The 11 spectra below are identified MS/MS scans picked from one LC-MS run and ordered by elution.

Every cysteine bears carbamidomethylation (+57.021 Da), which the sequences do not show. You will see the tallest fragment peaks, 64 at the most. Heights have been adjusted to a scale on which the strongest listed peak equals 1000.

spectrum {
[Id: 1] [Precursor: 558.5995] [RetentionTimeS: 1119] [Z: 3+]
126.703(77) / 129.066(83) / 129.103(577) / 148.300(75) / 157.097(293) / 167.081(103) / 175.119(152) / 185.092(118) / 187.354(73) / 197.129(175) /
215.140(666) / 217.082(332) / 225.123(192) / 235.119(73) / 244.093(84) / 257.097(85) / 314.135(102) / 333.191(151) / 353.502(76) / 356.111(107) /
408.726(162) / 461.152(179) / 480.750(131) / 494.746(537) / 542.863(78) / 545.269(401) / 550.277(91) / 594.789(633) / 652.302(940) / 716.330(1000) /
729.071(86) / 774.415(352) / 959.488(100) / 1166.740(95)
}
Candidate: ELGADAEGDRTQQGAR 90%
Intensity explained: 53% | Source protein: t-SNARE coiled-coil homology domain-containing protein (TGGT1_220190, S7UH53) | Observed mass: 1672.777 Da
Fragment annotation: 175.119 y(1), 408.726 y(7)++, 494.746 y(9)++, 594.789 y(11)++, 652.302 y(12)++, 716.330 y(14)++, 225.123 b(2)-H2O, 215.140 a(2), 129.066 int(GA), 244.093 int(GAD)

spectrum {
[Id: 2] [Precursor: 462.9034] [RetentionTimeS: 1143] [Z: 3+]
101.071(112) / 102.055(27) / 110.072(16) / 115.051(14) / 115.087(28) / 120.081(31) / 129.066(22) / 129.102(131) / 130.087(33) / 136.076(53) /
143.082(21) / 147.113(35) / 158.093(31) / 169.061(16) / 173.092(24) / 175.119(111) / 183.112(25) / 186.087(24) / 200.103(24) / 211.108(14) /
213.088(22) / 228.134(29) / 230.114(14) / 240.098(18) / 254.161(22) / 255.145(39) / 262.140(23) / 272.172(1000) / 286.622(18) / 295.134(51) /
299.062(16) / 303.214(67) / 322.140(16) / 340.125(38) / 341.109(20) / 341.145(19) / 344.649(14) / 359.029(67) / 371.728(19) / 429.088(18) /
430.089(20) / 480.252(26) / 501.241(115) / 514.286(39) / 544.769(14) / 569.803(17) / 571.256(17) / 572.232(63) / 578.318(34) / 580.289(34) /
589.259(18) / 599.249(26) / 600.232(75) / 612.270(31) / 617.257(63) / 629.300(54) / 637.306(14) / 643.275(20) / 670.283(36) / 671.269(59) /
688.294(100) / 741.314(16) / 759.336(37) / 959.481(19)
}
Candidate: LNAENGQEIDKR 90%
Intensity explained: 15% | Source protein: Importin-beta N-terminal domain-containing protein (TGGT1_223540, S7UWB9) | Observed mass: 1385.688 Da
Fragment annotation: 175.119 y(1), 303.214 y(2), 959.481 y(8), 480.252 y(8)++, 544.769 y(9)++, 580.289 y(10)++, 637.306 y(11)++, 228.134 b(2), 158.093 y(1)-NH3, 211.108 b(2)-NH3, 101.071 imm(Q), 102.055 imm(E)

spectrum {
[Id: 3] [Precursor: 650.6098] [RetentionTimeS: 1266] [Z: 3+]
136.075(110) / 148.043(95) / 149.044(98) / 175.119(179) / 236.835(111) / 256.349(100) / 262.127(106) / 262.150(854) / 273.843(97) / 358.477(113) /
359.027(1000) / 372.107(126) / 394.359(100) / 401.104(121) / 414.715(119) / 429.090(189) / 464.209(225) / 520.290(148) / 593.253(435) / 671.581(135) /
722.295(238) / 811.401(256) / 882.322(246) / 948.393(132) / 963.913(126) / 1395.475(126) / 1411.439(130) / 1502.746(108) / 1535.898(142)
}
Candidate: SVHTLSGEQECEESDSR 90%
Intensity explained: 43% | Source protein: SIT4 phosphatase-associated protein (TGGT1_319930, S7VYS2) | Observed mass: 1948.808 Da
Fragment annotation: 175.119 y(1), 262.150 y(2), 464.209 y(4), 593.253 y(5), 722.295 y(6), 882.322 y(7), 811.401 b(8), 520.290 b(5)-H2O

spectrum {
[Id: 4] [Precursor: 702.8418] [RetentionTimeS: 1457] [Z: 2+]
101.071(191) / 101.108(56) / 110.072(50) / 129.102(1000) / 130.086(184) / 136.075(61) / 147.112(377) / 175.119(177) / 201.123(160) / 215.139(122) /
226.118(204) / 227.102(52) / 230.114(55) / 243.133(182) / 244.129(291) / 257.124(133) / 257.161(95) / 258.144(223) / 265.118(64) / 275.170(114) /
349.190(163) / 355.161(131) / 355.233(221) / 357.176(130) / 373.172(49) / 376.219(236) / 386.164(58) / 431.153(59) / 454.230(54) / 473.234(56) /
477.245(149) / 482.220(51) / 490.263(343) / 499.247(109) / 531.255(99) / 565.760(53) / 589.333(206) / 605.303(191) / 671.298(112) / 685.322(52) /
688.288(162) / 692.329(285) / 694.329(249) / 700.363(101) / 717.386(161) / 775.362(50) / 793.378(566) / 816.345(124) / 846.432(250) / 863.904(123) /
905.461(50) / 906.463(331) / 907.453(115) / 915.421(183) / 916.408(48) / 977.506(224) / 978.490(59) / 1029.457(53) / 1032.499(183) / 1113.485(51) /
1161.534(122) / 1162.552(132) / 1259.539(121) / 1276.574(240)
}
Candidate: KDEWEQVNTQK 99%
Intensity explained: 59% | Source protein: Putative heat shock protein 90 (TGGT1_244560, S7VTT7) | Observed mass: 1403.669 Da
Fragment annotation: 147.112 y(1), 275.170 y(2), 376.219 y(3), 490.263 y(4), 589.333 y(5), 717.386 y(6), 846.432 y(7), 1032.499 y(8), 1161.534 y(9), 1276.574 y(10), 244.129 b(2), 373.172 b(3), 688.288 b(5), 816.345 b(6), 915.421 b(7), 1029.457 b(8), 565.760 b(9)++, 129.102 y(1)-H2O, 130.086 y(1)-NH3, 257.161 y(2)-H2O, 258.144 y(2)-NH3, 473.234 y(4)-NH3, 700.363 y(6)-NH3, 1259.539 y(10)-NH3, 226.118 b(2)-H2O, 227.102 b(2)-NH3, 355.161 b(3)-H2O, 1113.485 b(9)-NH3, 101.108 a(1), 694.329 precursor-NH3++, 230.114 int(TQ), 357.176 int(EQV), 431.153 int(DEW), 101.071 imm(Q)

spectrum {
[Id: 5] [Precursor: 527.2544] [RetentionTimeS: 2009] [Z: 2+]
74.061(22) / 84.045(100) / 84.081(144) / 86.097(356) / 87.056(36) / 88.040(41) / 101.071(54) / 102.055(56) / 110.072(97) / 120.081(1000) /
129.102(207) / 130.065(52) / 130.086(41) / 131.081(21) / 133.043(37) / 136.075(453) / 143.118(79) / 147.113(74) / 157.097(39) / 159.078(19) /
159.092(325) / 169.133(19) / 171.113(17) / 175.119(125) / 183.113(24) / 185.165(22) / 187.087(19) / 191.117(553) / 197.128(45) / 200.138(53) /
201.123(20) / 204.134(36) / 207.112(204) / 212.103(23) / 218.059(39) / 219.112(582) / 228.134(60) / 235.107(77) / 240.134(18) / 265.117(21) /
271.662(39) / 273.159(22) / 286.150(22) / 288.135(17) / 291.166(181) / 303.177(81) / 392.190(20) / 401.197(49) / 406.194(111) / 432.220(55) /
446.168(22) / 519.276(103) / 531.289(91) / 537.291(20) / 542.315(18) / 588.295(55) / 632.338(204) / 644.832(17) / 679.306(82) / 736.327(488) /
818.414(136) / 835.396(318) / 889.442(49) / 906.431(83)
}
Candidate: FAVGCLDSGK 99%
Intensity explained: 63% | Observed mass: 1052.494 Da
Fragment annotation: 147.113 y(1), 204.134 y(2), 291.166 y(3), 406.194 y(4), 519.276 y(5), 679.306 y(6), 736.327 y(7), 835.396 y(8), 906.431 y(9), 219.112 b(2), 129.102 y(1)-H2O, 130.086 y(1)-NH3, 191.117 a(2), 143.118 int(AV-CO), 157.097 int(VG), 171.113 int(AV), 218.059 int(GC), 228.134 int(AVG), 446.168 int(GCLD), 84.081 imm(K-NH3), 86.097 imm(L/I), 88.040 imm(D), 120.081 imm(F), 133.043 imm(C(cam))

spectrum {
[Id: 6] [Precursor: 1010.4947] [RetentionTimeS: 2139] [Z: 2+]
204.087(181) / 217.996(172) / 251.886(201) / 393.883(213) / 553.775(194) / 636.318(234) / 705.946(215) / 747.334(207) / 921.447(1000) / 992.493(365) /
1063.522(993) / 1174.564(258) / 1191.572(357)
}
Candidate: ADTSNLNLQAAGVETTETGK 90%
Intensity explained: 70% | Source protein: Thioredoxin reductase (TGGT1_309730, S7W164) | Observed mass: 2018.975 Da
Fragment annotation: 636.318 y(6), 921.447 y(9), 992.493 y(10), 1063.522 y(11), 1191.572 y(12), 1174.564 y(12)-NH3

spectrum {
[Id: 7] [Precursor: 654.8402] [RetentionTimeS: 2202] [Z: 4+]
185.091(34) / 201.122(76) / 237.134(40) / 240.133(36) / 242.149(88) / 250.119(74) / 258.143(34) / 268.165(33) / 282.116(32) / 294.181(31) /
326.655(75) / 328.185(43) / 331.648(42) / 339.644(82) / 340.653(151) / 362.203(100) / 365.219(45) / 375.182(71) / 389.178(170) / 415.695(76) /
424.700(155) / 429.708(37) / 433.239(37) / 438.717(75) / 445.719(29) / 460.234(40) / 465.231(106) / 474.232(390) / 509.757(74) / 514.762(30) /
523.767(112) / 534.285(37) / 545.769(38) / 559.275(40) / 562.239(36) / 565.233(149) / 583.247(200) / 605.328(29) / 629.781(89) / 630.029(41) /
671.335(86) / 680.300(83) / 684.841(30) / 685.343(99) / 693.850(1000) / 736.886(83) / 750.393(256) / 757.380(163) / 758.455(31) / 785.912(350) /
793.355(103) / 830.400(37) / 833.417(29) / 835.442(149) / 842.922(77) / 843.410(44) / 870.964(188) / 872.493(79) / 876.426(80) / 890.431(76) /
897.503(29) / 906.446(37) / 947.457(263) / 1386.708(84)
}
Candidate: GSHDSVPPVAVAIPGREEVNATASQK 99%
Intensity explained: 70% | Observed mass: 2615.332 Da
Fragment annotation: 362.203 y(3), 433.239 y(4), 534.285 y(5), 605.328 y(6), 1386.708 y(13), 693.850 y(13)++, 750.393 y(14)++, 785.912 y(15)++, 870.964 y(17)++, 282.116 b(3), 583.247 b(6), 680.300 b(7), 340.653 b(7)++, 389.178 b(8)++, 876.426 b(9), 438.717 b(9)++, 947.457 b(10), 474.232 b(10)++, 523.767 b(11)++, 835.442 b(17)++, 671.335 b(20)+++, 258.143 y(2)-NH3, 684.841 y(13)-H2O++, 685.343 y(13)-NH3++, 565.233 b(6)-H2O, 331.648 b(7)-H2O++, 429.708 b(9)-H2O++, 465.231 b(10)-H2O++, 514.762 b(11)-H2O++, 242.149 int(AVA), 268.165 int(PVA), 294.181 int(VPP), 365.219 int(PPVA)

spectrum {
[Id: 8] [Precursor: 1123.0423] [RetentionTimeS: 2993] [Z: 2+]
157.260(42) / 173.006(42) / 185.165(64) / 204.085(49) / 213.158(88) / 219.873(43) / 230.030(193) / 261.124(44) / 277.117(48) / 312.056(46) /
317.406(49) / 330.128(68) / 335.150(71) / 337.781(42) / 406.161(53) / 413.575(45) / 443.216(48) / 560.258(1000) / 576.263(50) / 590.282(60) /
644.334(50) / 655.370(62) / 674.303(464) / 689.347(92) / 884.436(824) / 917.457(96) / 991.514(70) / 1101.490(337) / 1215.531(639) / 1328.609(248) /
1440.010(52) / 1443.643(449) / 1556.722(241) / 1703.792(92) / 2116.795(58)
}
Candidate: VLAEEFLDINGCPINPQCR 99%
Intensity explained: 82% | Source protein: Vacuolar proton pump subunit B (TGGT1_219800, A0A125YPJ0) | Observed mass: 2244.070 Da
Fragment annotation: 335.150 y(2), 560.258 y(4), 674.303 y(5), 884.436 y(7), 1101.490 y(9), 1215.531 y(10), 1328.609 y(11), 1443.643 y(12), 1556.722 y(13), 1703.792 y(14), 213.158 b(2), 689.347 b(6), 917.457 b(8), 185.165 a(2), 277.117 int(EF), 330.128 int(AEE), 406.161 int(EEF)

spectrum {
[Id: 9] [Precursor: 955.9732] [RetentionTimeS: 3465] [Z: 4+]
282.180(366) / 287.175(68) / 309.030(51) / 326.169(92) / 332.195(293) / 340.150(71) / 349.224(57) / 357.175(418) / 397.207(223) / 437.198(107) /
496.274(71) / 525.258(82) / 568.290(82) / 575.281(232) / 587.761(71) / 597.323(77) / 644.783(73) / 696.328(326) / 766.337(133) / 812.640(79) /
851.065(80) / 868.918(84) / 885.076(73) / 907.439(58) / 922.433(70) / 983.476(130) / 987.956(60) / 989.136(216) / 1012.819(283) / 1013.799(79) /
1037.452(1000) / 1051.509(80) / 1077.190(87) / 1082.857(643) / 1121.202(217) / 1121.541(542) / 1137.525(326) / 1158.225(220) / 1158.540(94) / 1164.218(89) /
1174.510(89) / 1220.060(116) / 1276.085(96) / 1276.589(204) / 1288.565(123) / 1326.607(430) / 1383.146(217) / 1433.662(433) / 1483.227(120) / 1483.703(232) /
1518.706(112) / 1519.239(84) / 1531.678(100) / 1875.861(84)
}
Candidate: FAIQDPIAVTITNYGDKVETITAANHPEDESFGTR 90%
Intensity explained: 78% | Source protein: glutamine--tRNA ligase (TGGT1_217460, S7V1H6) | Observed mass: 3819.864 Da
Fragment annotation: 696.328 y(6), 1037.452 y(9), 1174.510 y(10), 587.761 y(10)++, 1288.565 y(11), 644.783 y(11)++, 1531.678 y(14), 766.337 y(14)++, 1051.509 y(19)++, 1137.525 y(21)++, 1276.085 y(23)++, 851.065 y(23)+++, 1326.607 y(24)++, 1383.146 y(25)++, 922.433 y(25)+++, 1433.662 y(26)++, 1483.227 y(27)++, 989.136 y(27)+++, 1518.706 y(28)++, 1012.819 y(28)+++, 1082.857 y(30)+++, 1121.202 y(31)+++, 332.195 b(3), 575.281 b(5), 340.150 y(6)-NH3++, 282.180 int(PIA), 326.169 int(DPI), 357.175 int(IQD), 397.207 int(DPIA), 1121.541 y(31)+++ isotope, 1276.589 y(23)++ isotope

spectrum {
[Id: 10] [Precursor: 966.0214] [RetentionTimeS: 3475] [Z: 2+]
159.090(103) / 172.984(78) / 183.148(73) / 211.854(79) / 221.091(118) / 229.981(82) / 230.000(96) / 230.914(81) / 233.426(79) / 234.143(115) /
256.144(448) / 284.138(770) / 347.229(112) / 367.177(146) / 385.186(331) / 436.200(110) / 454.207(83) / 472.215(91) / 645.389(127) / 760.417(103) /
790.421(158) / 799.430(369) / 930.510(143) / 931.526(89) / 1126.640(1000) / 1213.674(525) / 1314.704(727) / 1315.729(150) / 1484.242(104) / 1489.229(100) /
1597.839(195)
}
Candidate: YGIPWTSPVGIDLANLSK 99%
Intensity explained: 82% | Source protein: EF-hand domain-containing protein (TGGT1_230350, S7V2E0) | Observed mass: 1930.028 Da
Fragment annotation: 234.143 y(2), 347.229 y(3), 645.389 y(6), 760.417 y(7), 930.510 y(9), 1126.640 y(11), 1213.674 y(12), 1314.704 y(13), 1597.839 y(15), 799.430 y(15)++, 221.091 b(2), 790.421 y(15)-H2O++, 256.144 int(PW-CO), 284.138 int(PW), 367.177 int(PWT-H2O), 385.186 int(PWT), 472.215 int(PWTS), 159.090 imm(W)

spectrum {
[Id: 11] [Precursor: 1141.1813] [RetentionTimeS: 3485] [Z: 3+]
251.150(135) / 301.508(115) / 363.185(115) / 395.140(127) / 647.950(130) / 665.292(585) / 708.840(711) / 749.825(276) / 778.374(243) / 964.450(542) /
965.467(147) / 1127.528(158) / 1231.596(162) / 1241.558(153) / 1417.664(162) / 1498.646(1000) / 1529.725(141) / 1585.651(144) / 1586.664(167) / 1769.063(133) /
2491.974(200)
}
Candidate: HLYSLDSNSTINALCFSPCNYWLCAATDK 90%
Intensity explained: 81% | Source protein: Guanine nucleotide-binding protein (TGGT1_216880, A0A125YYR8) | Observed mass: 3420.522 Da
Fragment annotation: 363.185 y(3), 665.292 y(6), 778.374 y(7), 964.450 y(8), 1127.528 y(9), 1241.558 y(10), 1498.646 y(12), 749.825 y(12)++, 1585.651 y(13), 251.150 b(2), 1231.596 b(11), 708.840 b(13)++, 395.140 int(CFS), 1586.664 y(13) isotope

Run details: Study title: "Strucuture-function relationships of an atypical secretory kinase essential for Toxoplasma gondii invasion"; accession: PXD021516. Origin (species): Toxoplasma gondii GT1. Toxoplasma gondii tachyzoites with the rhoptry kinase RON13 knocked down were compared with parental parasites. RON4 was immunoprecipitated and analysed by mass spectrometry to study the RON complex. The study aims to show how RON13 affects phosphorylation and invasion. Peptides were produced with trypsin as the protease. Instrument used: Q Exactive Plus.